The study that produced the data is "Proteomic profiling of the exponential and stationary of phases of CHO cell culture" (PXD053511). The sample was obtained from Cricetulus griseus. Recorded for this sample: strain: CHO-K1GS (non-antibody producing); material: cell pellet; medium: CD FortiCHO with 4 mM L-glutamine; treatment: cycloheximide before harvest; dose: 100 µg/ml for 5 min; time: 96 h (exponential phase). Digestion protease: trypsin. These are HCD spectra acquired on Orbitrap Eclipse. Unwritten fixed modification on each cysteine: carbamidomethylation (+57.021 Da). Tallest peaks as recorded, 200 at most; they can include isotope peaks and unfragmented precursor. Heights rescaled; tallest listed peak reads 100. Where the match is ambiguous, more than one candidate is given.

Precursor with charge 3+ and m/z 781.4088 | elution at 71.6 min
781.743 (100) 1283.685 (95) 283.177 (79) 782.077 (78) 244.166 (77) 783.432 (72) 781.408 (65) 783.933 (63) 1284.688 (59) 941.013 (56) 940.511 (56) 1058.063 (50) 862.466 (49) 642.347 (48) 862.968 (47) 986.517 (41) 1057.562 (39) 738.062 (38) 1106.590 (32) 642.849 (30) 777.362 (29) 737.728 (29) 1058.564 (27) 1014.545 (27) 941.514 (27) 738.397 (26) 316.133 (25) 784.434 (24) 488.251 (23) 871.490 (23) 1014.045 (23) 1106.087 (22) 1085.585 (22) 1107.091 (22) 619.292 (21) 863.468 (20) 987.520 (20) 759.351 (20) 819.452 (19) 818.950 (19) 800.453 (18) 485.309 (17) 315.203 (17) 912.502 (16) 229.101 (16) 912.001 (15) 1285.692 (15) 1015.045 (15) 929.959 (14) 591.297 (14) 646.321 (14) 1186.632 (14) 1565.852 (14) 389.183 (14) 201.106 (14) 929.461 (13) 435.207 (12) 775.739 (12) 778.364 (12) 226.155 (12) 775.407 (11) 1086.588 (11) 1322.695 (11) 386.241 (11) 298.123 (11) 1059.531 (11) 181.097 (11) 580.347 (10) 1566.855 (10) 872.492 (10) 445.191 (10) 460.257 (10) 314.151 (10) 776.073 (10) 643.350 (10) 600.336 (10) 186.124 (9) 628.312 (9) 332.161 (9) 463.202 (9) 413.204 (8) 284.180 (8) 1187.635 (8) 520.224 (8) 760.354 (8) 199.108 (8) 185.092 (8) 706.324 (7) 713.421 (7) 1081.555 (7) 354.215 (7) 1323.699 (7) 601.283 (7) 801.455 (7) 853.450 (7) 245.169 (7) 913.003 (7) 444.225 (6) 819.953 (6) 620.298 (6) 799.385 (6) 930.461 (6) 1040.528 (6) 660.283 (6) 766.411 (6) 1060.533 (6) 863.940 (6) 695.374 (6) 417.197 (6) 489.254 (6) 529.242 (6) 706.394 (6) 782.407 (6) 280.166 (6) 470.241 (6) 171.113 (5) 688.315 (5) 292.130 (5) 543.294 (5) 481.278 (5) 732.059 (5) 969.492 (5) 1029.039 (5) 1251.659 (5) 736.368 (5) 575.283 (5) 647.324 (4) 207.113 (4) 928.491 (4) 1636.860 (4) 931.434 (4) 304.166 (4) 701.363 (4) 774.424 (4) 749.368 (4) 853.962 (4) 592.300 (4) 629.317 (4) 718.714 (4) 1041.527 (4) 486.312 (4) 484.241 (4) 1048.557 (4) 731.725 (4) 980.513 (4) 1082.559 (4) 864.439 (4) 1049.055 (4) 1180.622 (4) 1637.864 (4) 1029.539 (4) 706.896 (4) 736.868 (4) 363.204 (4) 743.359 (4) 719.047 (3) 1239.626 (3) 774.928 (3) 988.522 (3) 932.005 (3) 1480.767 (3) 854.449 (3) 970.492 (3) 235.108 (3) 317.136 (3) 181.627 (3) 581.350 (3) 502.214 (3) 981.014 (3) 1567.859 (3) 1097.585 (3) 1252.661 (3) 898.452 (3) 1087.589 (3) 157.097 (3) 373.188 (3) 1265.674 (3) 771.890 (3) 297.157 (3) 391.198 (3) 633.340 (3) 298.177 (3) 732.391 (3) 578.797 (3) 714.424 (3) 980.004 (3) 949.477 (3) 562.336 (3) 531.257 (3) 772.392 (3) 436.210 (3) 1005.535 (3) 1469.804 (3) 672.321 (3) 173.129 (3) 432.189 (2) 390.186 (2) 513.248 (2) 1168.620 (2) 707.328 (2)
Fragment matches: parent³⁺ iso1 781.743, y13 1283.685, internal PGK 283.177, parent³⁺ iso2 782.077, y2 244.166, y16²⁺ 783.432, parent³⁺ 781.408, y16²⁺ iso1 783.933, y13 iso1 1284.688, y20²⁺ iso1 941.013, y20²⁺ 940.511, y22²⁺ iso1 1058.063, y18²⁺ 862.466, y13²⁺ 642.347, y18²⁺ iso1 862.968, y10 986.517, y22²⁺ 1057.562, y23³⁺ iso1 738.062, y23²⁺ iso1 1106.590, y13²⁺ iso1 642.849, b8 777.362, y23³⁺ 737.728, y22²⁺ iso2 1058.564, y21²⁺ iso1 1014.545, y20²⁺ iso2 941.514, y23³⁺ iso2 738.397, b3 316.133, y16²⁺ iso2 784.434, internal PSFGV 488.251, y9 871.490, y21²⁺ 1014.045, y23²⁺ 1106.087, y11 1085.585, y23²⁺ iso2 1107.091, b6 619.292, y18²⁺ iso2 863.468, y10 iso1 987.520, b8-H2O 759.351, y17²⁺ iso1 819.452, y17²⁺ 818.950, y8 800.453, y5 485.309, y3 315.203, y19²⁺ iso1 912.502, b2 229.101, y19²⁺ 912.001, y13 iso2 1285.692, y21²⁺ iso2 1015.045, b19²⁺ iso1 929.959, a6 591.297, y12 1186.632, y16 1565.852, internal PSFG 389.183, a2 201.106, b19²⁺ 929.461, a4 435.207, parent-H2O³⁺ iso1 775.739, b8 iso1 778.364, y2-H2O 226.155, parent-H2O³⁺ 775.407, y11 iso1 1086.588, y4 386.241, b3-H2O 298.123, b11 1059.531, internal PT-H2O 181.097, internal PGKPTV 580.347, y16 iso1 1566.855, y9 iso1 872.492, b4-H2O 445.191, internal PSF-H2O 314.151, parent-H2O³⁺ iso2 776.073, y13²⁺ iso2 643.350, y6 600.336, internal GK 186.124, internal PSF 332.161, b4 463.202, internal PTVD 413.204, internal PGK iso1 284.180, y12 iso1 1187.635, b5 520.224, b8-H2O iso1 760.354, internal PT 199.108, internal PS 185.092, b7 706.324, y7 713.421, internal APGK 354.215, b6-H2O 601.283, y8 iso1 801.455, y2 iso1 245.169, y19²⁺ iso2 913.003, y17²⁺ iso2 819.953, b6 iso1 620.298, b19²⁺ iso2 930.461, b11 iso1 1060.533, internal PSFGV iso1 489.254, y14²⁺ 706.394, parent³⁺ iso3 782.407, internal VA 171.113, b7-H2O 688.315, internal SFG 292.130, y11²⁺ 543.294, internal PGKPT 481.278, y10-NH3 969.492, b15²⁺ 736.368, internal PSFGVS 575.283, internal SF-CO 207.113, b10 931.434, internal FGV 304.166, y16-H2O²⁺ 774.424, a8 749.368, a6 iso1 592.300, y5 iso1 486.312, internal PTVDA 484.241, y22-H2O²⁺ 1048.557, y22-H2O²⁺ iso1 1049.055, y14²⁺ iso1 706.896, b15²⁺ iso1 736.868, b13-H2O 1239.626, y16-H2O²⁺ iso1 774.928, y10 iso2 988.522, y20-NH3²⁺ 932.005, y10-NH3 iso1 970.492, internal SF 235.108, b3 iso1 317.136, internal PGKPTV iso1 581.350, b5-H2O 502.214, y16 iso2 1567.859, y23-NH3²⁺ 1097.585, y11 iso2 1087.589, internal GV 157.097, y13-H2O 1265.674, b16²⁺ 771.890, internal SFGV 391.198, y13-H2O²⁺ 633.340, y3-NH3 298.177, b12²⁺ 578.797, y7 iso1 714.424, b16²⁺ iso1 772.392, a4 iso1 436.210, y21-NH3²⁺ 1005.535, internal PSFG iso1 390.186, y12-H2O 1168.620, b7 iso1 707.328
Rank 1: MPSFGVSAPGKPTVDASLDVAAPK
Estimated confidence: 99%
Alternatives: none
Modified residues: none | Formula: C104H168N26O33S | Share of listed intensity explained: 90% | Cleavages seen: 21 of 23 | From protein: Protein AHNAK2 isoform X2 (Ahnak2, A0A9J7FZR3) | Protein's organism: Cricetulus griseus | Precursor neutral mass: 2341.205 Da